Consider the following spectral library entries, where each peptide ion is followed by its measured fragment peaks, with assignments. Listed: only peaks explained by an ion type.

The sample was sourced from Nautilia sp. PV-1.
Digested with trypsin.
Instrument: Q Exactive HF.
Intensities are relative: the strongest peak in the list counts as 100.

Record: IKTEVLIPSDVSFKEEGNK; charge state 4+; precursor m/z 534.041
120.081 (12) (imm F)
129.102 (48) (y1-H2O)
130.086 (12) (y1-NH3)
147.113 (12) (y1)
157.097 (13) (int(PS-CO))
185.092 (12) (int(PS))
185.164 (7) (int(VL-CO))
187.108 (8) (int(VS))
203.102 (11) (int(TE-CO))
213.160 (8) (int(VL))
231.097 (22) (int(TE))
282.108 (11) (int(PSD-H2O))
300.119 (34) (int(PSD))
318.177 (8) (y3)
330.166 (25) (int(TEV))
399.187 (15) (int(PSDV))
443.249 (15) (int(TEVL))
446.217 (31) (y12³⁺)
469.731 (4) (y8²⁺)
486.219 (4) (int(PSDVS))
519.265 (4) (y9²⁺)
519.768 (5) (y9²⁺ M+1)
553.333 (5) (b5-H2O)
558.248 (4) (y5-H2O)
571.345 (27) (b5)
576.262 (18) (y5)
576.780 (10) (y10²⁺)
620.295 (41) (y11²⁺)
656.430 (9) (a6)
659.817 (9) (y12-H2O²⁺)
660.313 (13) (y12-NH3²⁺)
666.416 (17) (b6-H2O)
668.821 (100) (y12²⁺)
684.428 (61) (b6)
704.352 (14) (y6)
797.510 (4) (b7)
851.423 (7) (y7)
921.434 (4) (y8-NH3)
938.455 (30) (y8)
1037.519 (11) (y9)
1152.551 (9) (y10)
1239.582 (11) (y11)
Confidence in the match: 99%

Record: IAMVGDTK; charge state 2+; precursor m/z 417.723
104.053 (21) (imm M)
129.102 (96) (y1-H2O)
130.086 (29) (y1-NH3)
147.113 (52) (y1)
157.133 (95) (a2)
175.090 (9) (int(AM-CO))
185.128 (71) (b2)
203.085 (9) (int(AM))
203.122 (27) (int(MV-CO))
230.150 (8) (y2-H2O)
231.116 (9) (int(MV))
248.160 (100) (y2)
272.123 (8) (int(VGD))
316.168 (5) (b3)
363.188 (16) (y3)
373.171 (8) (int(VGDT))
403.164 (5) (int(MVGD))
420.208 (53) (y4)
519.277 (57) (y5)
650.317 (84) (y6)
703.340 (9) (y7-H2O)
721.353 (89) (y7)
Confidence in the match: 99%

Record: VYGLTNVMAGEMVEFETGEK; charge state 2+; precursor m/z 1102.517
120.081 (12) (imm F)
136.076 (22) (imm Y)
235.144 (17) (a2)
263.139 (13) (b2)
320.160 (49) (b3)
434.224 (17) (y4)
563.269 (15) (y5)
648.335 (23) (b6)
710.327 (20) (y6)
747.407 (13) (b7)
839.378 (22) (y7)
938.444 (15) (y8)
1069.485 (13) (y9)
1255.551 (64) (y11)
1326.592 (49) (y12)
1457.625 (100) (y13)
1670.735 (23) (y15)
Confidence in the match: 99%

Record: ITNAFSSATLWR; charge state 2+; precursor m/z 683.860
120.081 (10) (imm F)
158.092 (14) (y1-NH3)
159.091 (1) (imm W)
175.119 (11) (y1)
186.087 (10) (int(NA))
187.144 (20) (a2)
191.117 (8) (int(AF-CO))
197.128 (10) (b2-H2O)
198.087 (3) (int(TN-H2O))
215.138 (16) (b2)
216.097 (15) (int(TN))
219.113 (8) (int(AF))
269.124 (3) (int(TNA-H2O))
287.134 (23) (int(TNA))
311.170 (21) (b3-H2O)
329.181 (12) (b3)
333.155 (8) (int(NAF))
344.170 (5) (y2-NH3)
361.197 (8) (y2)
372.223 (7) (a4)
400.218 (15) (b4)
434.202 (3) (int(TNAF))
474.280 (5) (y3)
519.290 (2) (a5)
547.288 (1) (b5)
575.329 (13) (y4)
646.366 (15) (y5)
733.397 (36) (y6)
802.418 (5) (y7-H2O)
820.429 (100) (y7)
949.484 (6) (y8-H2O)
967.496 (98) (y8)
1020.520 (1) (y9-H2O)
1038.533 (35) (y9)
1135.554 (4) (y10-NH3)
1152.576 (48) (y10)
1235.611 (1) (y11-H2O)
1236.601 (5) (y11-NH3)
1253.625 (14) (y11)
Confidence in the match: 99%

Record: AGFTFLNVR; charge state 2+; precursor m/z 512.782
101.071 (2) (a2)
120.081 (100) (imm F)
129.066 (2) (b2)
175.119 (17) (y1)
177.102 (8) (int(GF-CO))
205.097 (2) (int(GF))
214.118 (2) (int(NV))
221.128 (15) (int(FT-CO))
228.134 (2) (int(LN))
231.112 (13) (int(FT-H2O))
233.164 (2) (int(FL-CO))
249.123 (14) (int(FT))
261.159 (3) (int(FL))
274.187 (5) (y2)
276.134 (8) (b3)
288.133 (3) (int(GFT-H2O))
306.145 (3) (int(GFT))
324.694 (2) (y5²⁺)
359.171 (6) (b4-H2O)
371.203 (5) (y3-NH3)
377.181 (2) (b4)
388.229 (21) (y3)
439.747 (6) (y7-H2O²⁺)
468.258 (2) (y8-H2O²⁺)
501.313 (48) (y4)
631.356 (2) (y5-NH3)
648.381 (65) (y5)
731.417 (2) (y6-H2O)
749.428 (71) (y6)
878.487 (2) (y7-H2O)
896.497 (5) (y7)
953.518 (9) (y8)
Confidence in the match: 99%